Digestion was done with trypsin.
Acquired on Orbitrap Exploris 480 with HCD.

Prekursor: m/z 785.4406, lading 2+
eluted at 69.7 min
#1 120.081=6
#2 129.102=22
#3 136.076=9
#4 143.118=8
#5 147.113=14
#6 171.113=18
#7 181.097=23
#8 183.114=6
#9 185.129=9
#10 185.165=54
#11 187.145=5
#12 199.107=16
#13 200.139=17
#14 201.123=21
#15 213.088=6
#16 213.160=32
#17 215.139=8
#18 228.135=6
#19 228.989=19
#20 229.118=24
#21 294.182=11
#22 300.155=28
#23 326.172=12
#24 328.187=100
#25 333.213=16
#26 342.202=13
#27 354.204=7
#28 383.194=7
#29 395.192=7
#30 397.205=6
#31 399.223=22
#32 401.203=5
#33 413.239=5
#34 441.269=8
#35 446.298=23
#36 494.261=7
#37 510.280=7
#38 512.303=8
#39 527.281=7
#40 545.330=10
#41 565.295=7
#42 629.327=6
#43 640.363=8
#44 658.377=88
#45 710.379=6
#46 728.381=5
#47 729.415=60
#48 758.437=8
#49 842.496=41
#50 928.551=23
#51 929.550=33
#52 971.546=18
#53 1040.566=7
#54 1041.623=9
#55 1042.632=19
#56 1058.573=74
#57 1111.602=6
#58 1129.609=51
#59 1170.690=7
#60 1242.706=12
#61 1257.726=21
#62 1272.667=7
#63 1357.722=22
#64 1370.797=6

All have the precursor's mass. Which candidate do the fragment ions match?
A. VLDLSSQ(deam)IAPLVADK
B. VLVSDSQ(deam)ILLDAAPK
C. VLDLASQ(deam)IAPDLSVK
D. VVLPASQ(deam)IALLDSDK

C, i.e. VLDLASQ(deam)IAPDLSVK.

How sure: firm, 99%
Fragment annotation: 147.113 y(1) | 333.213 y(3) | 446.298 y(4) | 658.377 y(6) | 729.415 y(7) | 842.496 y(8) | 971.546 y(9) | 1058.573 y(10) | 1129.609 y(11) | 1357.722 y(13) | 213.160 b(2) | 328.187 b(3) | 441.269 b(4) | 512.303 b(5) | 728.381 b(7) | 129.102 y(1)-H2O | 640.363 y(6)-H2O | 413.239 y(8)-NH3^2 | 1040.566 y(10)-H2O | 1111.602 y(11)-H2O | 710.379 b(7)-H2O | 185.165 a(2) | 183.114 internal LS-H2O | 185.129 internal LA | 201.123 internal LS | 213.088 internal PD | 229.118 internal LD | 300.155 internal DLA | 326.172 internal PDL | 342.202 internal LDL | 397.205 internal IAPD | 401.203 internal LASQ(deam)